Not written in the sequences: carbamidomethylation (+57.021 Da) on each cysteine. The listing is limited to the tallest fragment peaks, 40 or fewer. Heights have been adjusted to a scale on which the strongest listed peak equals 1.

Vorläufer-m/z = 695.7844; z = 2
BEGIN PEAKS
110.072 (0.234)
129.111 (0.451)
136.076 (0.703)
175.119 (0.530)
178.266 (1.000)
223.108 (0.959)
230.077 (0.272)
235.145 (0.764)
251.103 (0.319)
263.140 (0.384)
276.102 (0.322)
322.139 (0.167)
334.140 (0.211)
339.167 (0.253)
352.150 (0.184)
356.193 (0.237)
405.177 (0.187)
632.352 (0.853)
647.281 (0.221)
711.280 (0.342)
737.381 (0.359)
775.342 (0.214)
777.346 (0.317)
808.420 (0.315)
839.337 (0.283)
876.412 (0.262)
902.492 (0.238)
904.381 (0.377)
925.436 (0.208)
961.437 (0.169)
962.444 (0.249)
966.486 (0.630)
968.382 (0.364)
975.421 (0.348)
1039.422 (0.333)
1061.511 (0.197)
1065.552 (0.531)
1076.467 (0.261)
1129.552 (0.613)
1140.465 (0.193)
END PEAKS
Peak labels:
y1 +R	175.119
y5	711.280
y6 +Q	839.337
y7 +E	968.382
y8 +A	1039.422
y9 +T	1140.465
b2 +SY	251.103
b3 +T	352.150
y5-CH4SO	647.281
y6-CH4SO	775.342
y7-CH4SO	904.381
y8-CH4SO	975.421
y9-CH4SO	1076.467
b3-H2O	334.140
b4-H2O	405.177
a2	223.108
Y immonium	136.076
Putative IDs:
* SYTAEQM(+15.99)EEMR, probability 0.70
* SYTAEQMEEM(+15.99)R, probability 0.25
Positional isomers that this scan does not fully resolve.
Protein match: Plasmid partitioning protein RepAb (repAb, Q2K288)
Residues: 85-95
Organism: Rhizobium etli

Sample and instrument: Sampled organism(s): Rhizobium etli CFN 42. Sample details: strain: CFN42; material: free-living cells; setting: free-living culture; time: 6 h growth; medium: minimal medium with ammonium chloride and succinate. Digest: trypsin. Setup: LTQ, HCD.